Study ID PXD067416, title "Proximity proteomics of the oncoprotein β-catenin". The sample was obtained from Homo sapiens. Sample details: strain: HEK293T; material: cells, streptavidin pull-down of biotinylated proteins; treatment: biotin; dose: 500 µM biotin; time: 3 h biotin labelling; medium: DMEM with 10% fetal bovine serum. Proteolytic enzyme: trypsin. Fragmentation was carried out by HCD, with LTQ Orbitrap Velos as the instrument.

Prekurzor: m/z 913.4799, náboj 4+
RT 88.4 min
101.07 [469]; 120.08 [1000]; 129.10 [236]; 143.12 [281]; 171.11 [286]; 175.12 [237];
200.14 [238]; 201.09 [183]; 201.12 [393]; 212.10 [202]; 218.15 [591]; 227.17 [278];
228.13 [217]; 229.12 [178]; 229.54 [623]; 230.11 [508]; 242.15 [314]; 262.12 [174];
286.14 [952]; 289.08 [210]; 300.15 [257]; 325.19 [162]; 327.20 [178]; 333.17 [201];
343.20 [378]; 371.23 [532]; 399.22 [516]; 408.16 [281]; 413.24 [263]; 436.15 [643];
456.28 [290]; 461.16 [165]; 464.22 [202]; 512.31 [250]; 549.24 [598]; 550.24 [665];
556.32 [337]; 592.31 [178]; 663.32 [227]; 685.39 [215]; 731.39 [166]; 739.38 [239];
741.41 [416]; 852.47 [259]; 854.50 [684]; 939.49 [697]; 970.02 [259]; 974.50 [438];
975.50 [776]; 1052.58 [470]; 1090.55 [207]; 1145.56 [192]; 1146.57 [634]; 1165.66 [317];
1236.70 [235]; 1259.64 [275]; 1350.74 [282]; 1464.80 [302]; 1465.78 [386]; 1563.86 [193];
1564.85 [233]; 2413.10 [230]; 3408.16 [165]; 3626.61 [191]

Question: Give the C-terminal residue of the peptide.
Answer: The residue is lysine (K).

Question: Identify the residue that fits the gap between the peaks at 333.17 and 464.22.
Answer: Difference 131.05, in line with methionine (M) (residue mass 131.04).

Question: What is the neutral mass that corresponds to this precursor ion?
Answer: 3649.890 Da, from (m/z − 1.00728) × 4.

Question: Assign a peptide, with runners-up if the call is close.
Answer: VADILTQLLQTDDSAEFNLVNNALLSIFKMDAK
Estimated probability: 0.99

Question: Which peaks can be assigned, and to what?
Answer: F immonium = 120.08, b3 = 286.14, y8 = 939.49, b8 = 854.50, y2 = 218.15, a4 = 371.23, b4 = 399.22, TQ internal = 230.11, y9 = 1052.58, Q immonium = 101.07, b7 = 741.41, y2-NH3 = 201.12, LTQ internal = 343.20, y10 = 1165.66, QL internal = 242.15, y13 = 1464.80, ILTQ internal = 456.28, b2 = 171.11, y12 = 1350.74, a2 = 143.12, IL internal = 227.17, ADIL internal = 413.24, y7 = 852.47, ADI internal = 300.15, b5 = 512.31, y6 = 739.38, y2-H2O = 200.14, y1-H2O = 129.10, y11 = 1236.70, NL internal = 228.13, TQ-H2O internal = 212.10, y4 = 464.22, y3 = 333.17, y14 = 1563.86, AE internal = 201.09, DI internal = 229.12, y5 = 592.31, NLV internal = 327.20, FN internal = 262.12, LTQ-H2O internal = 325.19

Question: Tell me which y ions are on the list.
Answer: y2, y3, y4, y5, y6, y7, y8, y9, y10, y11, y12, y13 and y14.

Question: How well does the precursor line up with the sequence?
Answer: Expected m/z 913.4801; deviation -0.2 ppm.

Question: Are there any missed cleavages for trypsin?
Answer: Cleavage did not occur after K29; the total is 1.